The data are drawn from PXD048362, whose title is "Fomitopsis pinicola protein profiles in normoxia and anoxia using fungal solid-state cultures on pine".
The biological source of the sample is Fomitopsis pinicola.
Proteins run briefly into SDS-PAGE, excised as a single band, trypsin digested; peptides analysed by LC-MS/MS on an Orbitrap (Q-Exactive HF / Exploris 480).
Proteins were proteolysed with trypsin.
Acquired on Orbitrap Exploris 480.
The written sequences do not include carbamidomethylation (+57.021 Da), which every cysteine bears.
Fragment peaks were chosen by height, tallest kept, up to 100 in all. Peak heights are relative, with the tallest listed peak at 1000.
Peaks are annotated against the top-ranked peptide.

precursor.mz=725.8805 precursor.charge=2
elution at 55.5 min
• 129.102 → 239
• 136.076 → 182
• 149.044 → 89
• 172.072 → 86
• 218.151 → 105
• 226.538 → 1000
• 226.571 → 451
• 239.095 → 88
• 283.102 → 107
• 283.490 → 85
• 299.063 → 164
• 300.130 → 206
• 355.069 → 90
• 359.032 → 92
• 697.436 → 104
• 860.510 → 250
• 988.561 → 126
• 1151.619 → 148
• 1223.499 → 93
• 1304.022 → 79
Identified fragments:
| m/z | ion |
|---|---|
| 218.151 | y2 |
| 860.510 | y8 |
| 988.561 | y9 |
| 1151.619 | y10 |
| 172.072 | b2 |
| 300.130 | b3 |
| 129.102 | y1-H2O |
| 283.102 | b3-NH3 |
| 136.076 | immonium Y |
Assignment: NGQYQSLDLTIAK
Conf.: 90%
PTMs: none
Chemical formula: C63H103N17O22
Monoisotopic mass: 1449.7464 Da
Bonds covered: 5 of 12
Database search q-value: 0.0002